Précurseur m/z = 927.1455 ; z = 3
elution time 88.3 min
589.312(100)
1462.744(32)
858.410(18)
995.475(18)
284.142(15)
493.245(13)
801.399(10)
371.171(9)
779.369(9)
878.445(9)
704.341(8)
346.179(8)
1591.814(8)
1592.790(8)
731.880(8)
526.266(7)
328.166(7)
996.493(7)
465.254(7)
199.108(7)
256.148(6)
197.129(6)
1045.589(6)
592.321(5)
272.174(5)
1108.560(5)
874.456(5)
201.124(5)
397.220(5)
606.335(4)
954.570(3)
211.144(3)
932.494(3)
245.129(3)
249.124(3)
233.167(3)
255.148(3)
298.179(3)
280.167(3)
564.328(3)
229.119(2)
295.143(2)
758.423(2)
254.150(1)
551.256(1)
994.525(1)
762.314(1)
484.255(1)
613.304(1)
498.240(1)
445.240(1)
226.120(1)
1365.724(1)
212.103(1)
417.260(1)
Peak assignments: 272.174 y2 +PR, 589.312 y5 +GPY, 704.341 y6 +N(+0.98), 801.399 y7 +P, 858.410 y8 +G, 995.475 y9 +H, 498.240 y9²⁺, 1108.560 y10 +I, 1365.724 y13 +GTV, 1462.744 y14 +P, 731.880 y14²⁺, 1591.814 y15 +E, 994.525 y18²⁺ +PWI, 197.129 b2 +VP, 298.179 b3 +T, 445.240 b4 +F, 592.321 b5 +F, 255.148 y2-NH3, 280.167 b3-H2O, 199.108 PT internal, 201.124 IS internal, 249.124 TF internal, 256.148 PW-CO internal, 284.142 PW internal, 328.166 PTF-H2O internal, 346.179 PTF internal, 371.171 SPW internal, 484.255 ISPW internal, 493.245 PTFF internal, 526.266 PWIE internal, 606.335 PTFFI internal
Top hit: VPTFFISPWIEPGTVIHGPN(+0.98)GPYPR
Chance of being right: 50%
Close rivals: VPTFFISPWIEPGTVLHGPN(+0.98)GPYPR (50%)
These differ only by I and L, which have the same mass.
Precursor neutral mass: 2778.415 Da

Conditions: Derived from Arabidopsis thaliana. Sample conditions: strain: Col-0; material: roots; treatment: naphthyl acetic acid; dose: 5 µM; time: 3 days after treatment (17 days growth); medium: 0.3x Murashige and Skoog, 1% sucrose, liquid; extract: anti-GFP co-immunoprecipitation of crosslinked microsomes. Proteolysis was carried out with trypsin. Instrument = Q Exactive.